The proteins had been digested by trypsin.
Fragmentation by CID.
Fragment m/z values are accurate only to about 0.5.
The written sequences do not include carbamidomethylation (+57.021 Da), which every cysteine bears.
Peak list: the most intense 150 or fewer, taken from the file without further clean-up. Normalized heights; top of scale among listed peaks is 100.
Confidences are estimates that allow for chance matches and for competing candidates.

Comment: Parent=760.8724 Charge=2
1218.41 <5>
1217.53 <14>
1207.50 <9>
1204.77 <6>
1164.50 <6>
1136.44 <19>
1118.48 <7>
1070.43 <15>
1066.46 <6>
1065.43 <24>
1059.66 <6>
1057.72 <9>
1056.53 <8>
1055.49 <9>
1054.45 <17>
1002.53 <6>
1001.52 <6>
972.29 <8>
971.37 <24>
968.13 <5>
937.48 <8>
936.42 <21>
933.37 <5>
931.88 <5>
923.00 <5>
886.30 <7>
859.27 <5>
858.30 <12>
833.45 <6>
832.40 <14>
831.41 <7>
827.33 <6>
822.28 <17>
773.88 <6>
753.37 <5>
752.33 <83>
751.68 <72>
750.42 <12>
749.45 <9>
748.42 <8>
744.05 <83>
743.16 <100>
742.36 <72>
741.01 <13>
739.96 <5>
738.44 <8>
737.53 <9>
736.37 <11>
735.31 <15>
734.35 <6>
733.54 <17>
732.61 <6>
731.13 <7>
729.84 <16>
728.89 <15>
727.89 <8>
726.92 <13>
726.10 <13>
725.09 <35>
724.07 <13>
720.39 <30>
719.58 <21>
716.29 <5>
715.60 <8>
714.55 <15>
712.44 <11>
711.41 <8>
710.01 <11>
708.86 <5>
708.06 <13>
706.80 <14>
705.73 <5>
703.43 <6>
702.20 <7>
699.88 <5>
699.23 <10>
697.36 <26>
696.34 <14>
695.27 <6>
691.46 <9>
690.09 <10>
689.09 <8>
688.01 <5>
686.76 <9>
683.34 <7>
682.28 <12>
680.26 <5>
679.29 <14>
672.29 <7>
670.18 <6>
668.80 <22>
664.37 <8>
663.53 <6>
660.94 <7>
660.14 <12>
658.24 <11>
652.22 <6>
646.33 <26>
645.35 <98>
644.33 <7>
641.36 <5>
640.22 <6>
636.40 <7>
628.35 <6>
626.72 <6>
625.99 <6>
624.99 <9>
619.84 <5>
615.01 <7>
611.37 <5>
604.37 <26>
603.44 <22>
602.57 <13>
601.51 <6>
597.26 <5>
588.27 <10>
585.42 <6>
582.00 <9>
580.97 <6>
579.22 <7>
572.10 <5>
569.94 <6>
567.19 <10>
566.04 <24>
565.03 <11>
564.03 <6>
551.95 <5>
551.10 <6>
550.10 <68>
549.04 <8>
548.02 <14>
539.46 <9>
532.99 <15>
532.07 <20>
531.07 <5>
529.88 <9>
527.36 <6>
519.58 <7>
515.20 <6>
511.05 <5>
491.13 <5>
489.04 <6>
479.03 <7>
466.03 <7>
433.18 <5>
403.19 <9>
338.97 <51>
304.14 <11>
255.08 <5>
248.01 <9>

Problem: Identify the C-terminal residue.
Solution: Arginine, R.

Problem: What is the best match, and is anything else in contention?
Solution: LASLAENSM[+15.9949]NAVER, probability 99%

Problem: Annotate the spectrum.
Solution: y2 304.14 | y3 403.19 | b6 585.42 | y5 588.27 | y12++ 668.80 | b7-NH3 682.28 | b7-NH3 iso1 683.34 | b7 699.23 | y6 735.31 | precursor-H2O++ 751.68 | y7 822.28 | b9 933.37 | y8 936.42 | y8 iso1 937.48 | y9 1065.43 | y9 iso1 1066.46 | y10 1136.44 | b12 1217.53 | b12 iso1 1218.41

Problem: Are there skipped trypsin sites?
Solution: No missed sites.

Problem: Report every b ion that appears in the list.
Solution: b6, b7, b9 and b12.

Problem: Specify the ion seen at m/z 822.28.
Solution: The peak at m/z 822.28 is assigned to y7, which represents the last 7 residues (SMNAVER), charge 1+.